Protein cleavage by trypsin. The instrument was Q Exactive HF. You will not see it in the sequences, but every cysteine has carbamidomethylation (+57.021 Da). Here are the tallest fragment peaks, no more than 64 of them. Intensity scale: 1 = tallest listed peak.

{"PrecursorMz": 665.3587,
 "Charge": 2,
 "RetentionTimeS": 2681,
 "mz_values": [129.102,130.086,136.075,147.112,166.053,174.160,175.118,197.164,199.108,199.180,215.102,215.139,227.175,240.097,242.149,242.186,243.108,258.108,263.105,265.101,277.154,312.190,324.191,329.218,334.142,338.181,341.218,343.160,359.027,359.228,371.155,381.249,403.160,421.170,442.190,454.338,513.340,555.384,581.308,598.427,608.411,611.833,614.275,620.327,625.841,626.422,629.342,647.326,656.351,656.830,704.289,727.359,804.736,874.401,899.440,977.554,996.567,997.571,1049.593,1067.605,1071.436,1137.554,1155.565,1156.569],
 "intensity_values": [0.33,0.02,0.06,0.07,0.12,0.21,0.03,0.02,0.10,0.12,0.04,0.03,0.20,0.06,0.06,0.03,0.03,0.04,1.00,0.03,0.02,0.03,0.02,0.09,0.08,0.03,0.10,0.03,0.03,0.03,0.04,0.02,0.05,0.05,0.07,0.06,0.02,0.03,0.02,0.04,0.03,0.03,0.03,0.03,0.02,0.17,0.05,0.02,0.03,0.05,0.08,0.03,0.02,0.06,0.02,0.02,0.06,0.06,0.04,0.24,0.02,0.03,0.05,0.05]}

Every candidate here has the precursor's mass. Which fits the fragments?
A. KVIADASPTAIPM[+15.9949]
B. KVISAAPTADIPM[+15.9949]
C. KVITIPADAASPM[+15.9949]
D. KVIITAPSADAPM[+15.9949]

D - KVIITAPSADAPM[+15.9949]. For the b and y ions, the match counts are 3 for A, 3 for B, 5 for C and 9 for D.

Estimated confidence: near certain
Explained peaks: {"y1+": 166.053, "y2-CH4SO+": 199.108, "internal II-CO": 199.180, "internal IT": 215.139, "internal II": 227.175, "internal ADA": 258.108, "y2+": 263.105, "y3+": 334.142, "internal PSAD": 371.155, "internal PSADA": 442.190, "b4+": 454.338, "b5+": 555.384, "a6+": 598.427, "b6-H2O+": 608.411, "b6+": 626.422, "precursor-H2O++": 656.351, "y7+": 704.289, "b10+": 996.567, "b10+ M+1": 997.571, "b11-H2O+": 1049.593, "b11+": 1067.605}